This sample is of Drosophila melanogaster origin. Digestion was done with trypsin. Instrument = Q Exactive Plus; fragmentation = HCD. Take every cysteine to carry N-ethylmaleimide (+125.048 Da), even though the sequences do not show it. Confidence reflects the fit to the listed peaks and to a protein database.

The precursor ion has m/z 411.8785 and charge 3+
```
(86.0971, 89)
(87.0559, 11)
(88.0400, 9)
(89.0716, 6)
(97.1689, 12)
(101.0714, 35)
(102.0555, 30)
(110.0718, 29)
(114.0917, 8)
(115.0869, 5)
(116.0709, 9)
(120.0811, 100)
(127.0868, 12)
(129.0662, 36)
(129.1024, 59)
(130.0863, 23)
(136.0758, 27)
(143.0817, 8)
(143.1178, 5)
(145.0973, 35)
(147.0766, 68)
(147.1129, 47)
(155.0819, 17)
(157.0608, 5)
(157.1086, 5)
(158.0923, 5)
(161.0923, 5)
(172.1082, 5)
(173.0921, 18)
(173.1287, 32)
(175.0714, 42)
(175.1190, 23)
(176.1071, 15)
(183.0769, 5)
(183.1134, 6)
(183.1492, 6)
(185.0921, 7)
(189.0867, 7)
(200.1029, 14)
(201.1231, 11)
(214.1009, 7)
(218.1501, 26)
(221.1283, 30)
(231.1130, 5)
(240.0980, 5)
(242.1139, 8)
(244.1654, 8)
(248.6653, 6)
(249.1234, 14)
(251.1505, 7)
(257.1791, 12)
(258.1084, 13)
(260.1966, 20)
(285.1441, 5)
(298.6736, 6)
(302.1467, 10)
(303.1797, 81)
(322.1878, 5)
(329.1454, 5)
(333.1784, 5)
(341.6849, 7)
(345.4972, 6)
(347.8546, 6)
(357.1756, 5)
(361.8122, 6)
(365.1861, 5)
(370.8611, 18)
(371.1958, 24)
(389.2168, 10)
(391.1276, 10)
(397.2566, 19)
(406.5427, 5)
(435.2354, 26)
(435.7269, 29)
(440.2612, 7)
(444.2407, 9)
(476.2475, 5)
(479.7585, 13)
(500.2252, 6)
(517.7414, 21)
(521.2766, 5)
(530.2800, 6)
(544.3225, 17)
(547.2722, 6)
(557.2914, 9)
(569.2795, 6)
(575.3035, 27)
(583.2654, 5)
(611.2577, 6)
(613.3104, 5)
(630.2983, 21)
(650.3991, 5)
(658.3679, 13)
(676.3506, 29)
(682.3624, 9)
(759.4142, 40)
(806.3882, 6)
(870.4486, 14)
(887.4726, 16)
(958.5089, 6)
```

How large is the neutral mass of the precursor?
The neutral mass is 1232.614 Da, from (m/z − 1.00728) × 3.

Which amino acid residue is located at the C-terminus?
K, lysine.

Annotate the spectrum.
mz,ion
147.1129,y1
260.1966,y2
397.2566,y3
544.3225,y4
658.3679,y5
759.4142,y6
887.4726,y7
444.2407,y7^2
958.5089,y8
479.7585,y8^2
530.2800,y9^2
175.0714,b2
129.1024,y1-H2O
130.0863,y1-NH3
870.4486,y7-NH3
435.2354,y7-H2O^2
435.7269,y7-NH3^2
521.2766,y9-H2O^2
157.0608,b2-H2O
258.1084,b3-H2O
329.1454,b4-H2O
147.0766,a2
500.2252,internal-TNFH
86.0971,immonium L/I
87.0559,immonium N
101.0714,immonium Q
110.0718,immonium H
120.0811,immonium F

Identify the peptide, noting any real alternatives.
SSTAQTNFHIK, near certain